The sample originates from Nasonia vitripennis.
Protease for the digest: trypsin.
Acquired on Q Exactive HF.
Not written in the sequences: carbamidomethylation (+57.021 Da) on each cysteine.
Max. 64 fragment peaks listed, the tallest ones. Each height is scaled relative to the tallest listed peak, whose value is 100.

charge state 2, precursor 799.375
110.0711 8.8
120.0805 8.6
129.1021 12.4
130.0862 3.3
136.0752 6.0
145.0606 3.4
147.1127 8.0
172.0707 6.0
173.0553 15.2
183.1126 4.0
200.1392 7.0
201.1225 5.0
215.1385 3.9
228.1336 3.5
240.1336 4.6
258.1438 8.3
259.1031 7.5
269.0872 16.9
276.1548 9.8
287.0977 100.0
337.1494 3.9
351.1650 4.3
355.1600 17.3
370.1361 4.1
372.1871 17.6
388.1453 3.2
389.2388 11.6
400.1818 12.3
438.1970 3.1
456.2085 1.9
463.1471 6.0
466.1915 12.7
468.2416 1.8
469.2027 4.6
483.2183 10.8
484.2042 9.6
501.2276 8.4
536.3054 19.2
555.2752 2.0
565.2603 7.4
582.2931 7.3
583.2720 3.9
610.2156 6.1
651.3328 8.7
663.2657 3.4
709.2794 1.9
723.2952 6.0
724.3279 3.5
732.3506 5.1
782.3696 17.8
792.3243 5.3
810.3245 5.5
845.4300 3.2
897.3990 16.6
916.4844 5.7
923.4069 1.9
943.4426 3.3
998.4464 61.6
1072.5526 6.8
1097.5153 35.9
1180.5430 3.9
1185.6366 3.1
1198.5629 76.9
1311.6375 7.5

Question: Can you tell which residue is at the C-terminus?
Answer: K, lysine.

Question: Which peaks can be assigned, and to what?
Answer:
- 120.0805: imm. F
- 129.1021: y1-H2O
- 130.0862: y1-NH3
- 145.0606: a2
- 147.1127: y1
- 172.0707: GN internal
- 173.0553: b2
- 183.1126: TV-H2O internal
- 200.1392: NI-CO internal
- 201.1225: TV internal
- 215.1385: IT internal
- 228.1336: NI internal
- 258.1438: y2-H2O
- 259.1031: a3
- 269.0872: b3-H2O
- 276.1548: y2
- 287.0977: b3
- 372.1871: a4
- 389.2388: y3
- 400.1818: b4
- 463.1471: TDMD internal
- 483.2183: b5-H2O
- 484.2042: b5-NH3
- 501.2276: b5
- 536.3054: y4
- 583.2720: b6-NH3
- 651.3328: y5
- 782.3696: y6
- 897.3990: y7
- 998.4464: y8
- 1097.5153: y9
- 1180.5430: y10-H2O
- 1198.5629: y10
- 1311.6375: y11

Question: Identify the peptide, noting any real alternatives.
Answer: DGNITVTDMDFIEK
Posterior probability: 99%
Next best: none

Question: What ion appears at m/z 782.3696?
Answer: It is y6 at m/z 782.3696: the last 6 residues (MDFIEK), charge 1+.

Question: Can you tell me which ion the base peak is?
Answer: m/z 287.0977 is due to b3, that is, the first 3 residues (DGN), charge 1+.

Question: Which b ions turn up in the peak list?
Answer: b2, b3, b4 and b5.

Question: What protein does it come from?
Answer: E1 ubiquitin-activating enzyme (A0A7M7T829), residues 493 to 506.